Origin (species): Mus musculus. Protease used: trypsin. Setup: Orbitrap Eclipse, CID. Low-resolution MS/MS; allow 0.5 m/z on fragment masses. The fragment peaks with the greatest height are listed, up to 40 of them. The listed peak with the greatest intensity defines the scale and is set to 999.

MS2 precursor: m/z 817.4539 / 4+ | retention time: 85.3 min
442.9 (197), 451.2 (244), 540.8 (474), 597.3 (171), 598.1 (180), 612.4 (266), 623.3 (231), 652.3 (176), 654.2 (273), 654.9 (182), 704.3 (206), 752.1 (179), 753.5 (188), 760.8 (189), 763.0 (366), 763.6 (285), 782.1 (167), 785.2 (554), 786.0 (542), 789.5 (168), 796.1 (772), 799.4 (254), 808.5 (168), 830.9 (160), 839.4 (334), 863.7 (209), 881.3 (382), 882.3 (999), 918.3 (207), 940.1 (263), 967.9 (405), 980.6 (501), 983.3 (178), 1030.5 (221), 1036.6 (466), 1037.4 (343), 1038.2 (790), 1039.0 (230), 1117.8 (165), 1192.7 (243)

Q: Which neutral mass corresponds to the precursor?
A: 3265.786 Da, obtained as 4 × (m/z − 1.00728).

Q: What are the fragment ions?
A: b2^2 (442.9) | y1 (451.2) | b4^2 (540.8) | b5^2 (597.3) | y3 (623.3) | y15^3 or b6^2 (654.2) | y18^3 (763.0) | b16^3 (796.1) | b17^3 (839.4) | y5 (881.3) | b18^3 (882.3) | b11^2 (918.3) | b12^2 (967.9) | y15^2 or y6 (980.6)

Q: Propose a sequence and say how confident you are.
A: (tmtpro)-K(tmtpro)FPVLNPATEEVICHVEEGDK(tmtpro) - firm

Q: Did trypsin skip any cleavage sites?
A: The enzyme failed to cut after K1, giving a count of 1.

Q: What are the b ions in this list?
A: b2, b4, b5, b11, b12, b16, b17 and b18.

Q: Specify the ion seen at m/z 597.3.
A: Ion: b5^2. m/z: 597.3. Corresponds to the first 5 residues (KFPVL), charge 2+.

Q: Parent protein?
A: Aldehyde dehydrogenase 1A1 (Aldh1a1, P24549), residues 37 to 57 (shared; other genes: 1).